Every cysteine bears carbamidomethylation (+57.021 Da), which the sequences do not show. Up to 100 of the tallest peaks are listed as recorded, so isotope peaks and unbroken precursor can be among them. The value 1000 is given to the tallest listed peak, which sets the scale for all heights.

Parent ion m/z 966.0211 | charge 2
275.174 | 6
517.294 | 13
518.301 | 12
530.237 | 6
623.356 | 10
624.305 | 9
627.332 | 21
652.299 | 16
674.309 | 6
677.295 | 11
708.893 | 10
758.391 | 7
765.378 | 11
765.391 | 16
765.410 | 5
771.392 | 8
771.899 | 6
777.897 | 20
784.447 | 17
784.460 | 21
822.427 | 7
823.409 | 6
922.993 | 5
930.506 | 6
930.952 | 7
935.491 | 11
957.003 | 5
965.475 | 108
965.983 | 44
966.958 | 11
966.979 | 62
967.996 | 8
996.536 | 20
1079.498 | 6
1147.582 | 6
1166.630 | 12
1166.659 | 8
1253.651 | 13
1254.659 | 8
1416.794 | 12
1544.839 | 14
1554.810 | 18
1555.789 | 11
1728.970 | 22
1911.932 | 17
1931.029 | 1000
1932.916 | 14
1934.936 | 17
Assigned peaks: 275.17 y2; 517.29 y4; 624.31 a6; 652.30 b6; 708.89 y13(2+); 765.39 b7; 784.46 y7; 935.49 b9; 957.00 precursor-18(2+); 996.54 y9; 1147.58 b11; 1166.63 y11; 1416.79 y13; 1544.84 y14; 1728.97 y16; 1931.03 precursor
Interpretation: SDALQHIGLPDPAVLEQK
How sure: 90%
Calculated mass: 1930.0160 Da | Precursor mass error: +6.0 ppm | Bond coverage: 9 of 17 | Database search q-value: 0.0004

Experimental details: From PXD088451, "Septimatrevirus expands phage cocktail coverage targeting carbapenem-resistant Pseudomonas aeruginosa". Proteins were subjected to digestion with trypsin. Data acquired on timsTOF HT.